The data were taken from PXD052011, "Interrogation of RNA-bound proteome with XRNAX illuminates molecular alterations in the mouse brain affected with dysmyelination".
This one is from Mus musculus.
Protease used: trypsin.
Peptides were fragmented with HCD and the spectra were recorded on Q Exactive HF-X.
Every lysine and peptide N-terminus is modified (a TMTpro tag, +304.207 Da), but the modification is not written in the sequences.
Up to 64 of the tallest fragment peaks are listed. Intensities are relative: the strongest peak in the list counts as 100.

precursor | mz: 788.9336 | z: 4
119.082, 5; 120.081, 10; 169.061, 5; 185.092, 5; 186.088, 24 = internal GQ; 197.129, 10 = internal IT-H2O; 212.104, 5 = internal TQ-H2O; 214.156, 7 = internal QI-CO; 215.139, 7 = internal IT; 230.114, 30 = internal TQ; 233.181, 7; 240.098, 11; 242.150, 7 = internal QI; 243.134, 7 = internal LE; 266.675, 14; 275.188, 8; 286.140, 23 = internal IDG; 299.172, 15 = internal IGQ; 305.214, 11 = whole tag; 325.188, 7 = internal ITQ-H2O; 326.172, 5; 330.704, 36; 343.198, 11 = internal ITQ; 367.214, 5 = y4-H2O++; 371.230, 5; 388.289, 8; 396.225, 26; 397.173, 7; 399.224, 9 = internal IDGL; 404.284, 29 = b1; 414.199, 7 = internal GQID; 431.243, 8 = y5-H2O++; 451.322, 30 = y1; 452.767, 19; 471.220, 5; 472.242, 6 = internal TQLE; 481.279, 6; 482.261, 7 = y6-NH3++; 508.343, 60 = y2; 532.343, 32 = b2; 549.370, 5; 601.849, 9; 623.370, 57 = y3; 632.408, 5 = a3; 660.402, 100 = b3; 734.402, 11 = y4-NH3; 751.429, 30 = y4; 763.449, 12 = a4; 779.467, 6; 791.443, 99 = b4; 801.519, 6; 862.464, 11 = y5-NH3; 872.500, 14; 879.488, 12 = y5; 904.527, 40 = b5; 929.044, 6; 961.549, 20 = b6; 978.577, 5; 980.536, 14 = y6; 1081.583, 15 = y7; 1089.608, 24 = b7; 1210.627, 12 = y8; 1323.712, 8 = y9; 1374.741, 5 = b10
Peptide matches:
* VQQMIGQIDGLITQLETTQQDGK (0.99)
Elemental formula: C123[13C]14H232N32[15N]4O45S; Mass error: +0.3 ppm; Explained intensity: 78%; Bond coverage: 17 of 22; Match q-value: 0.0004; Measured neutral mass: 3151.705 Da; Residues the ladder does not order: I8-G10, L11-Q14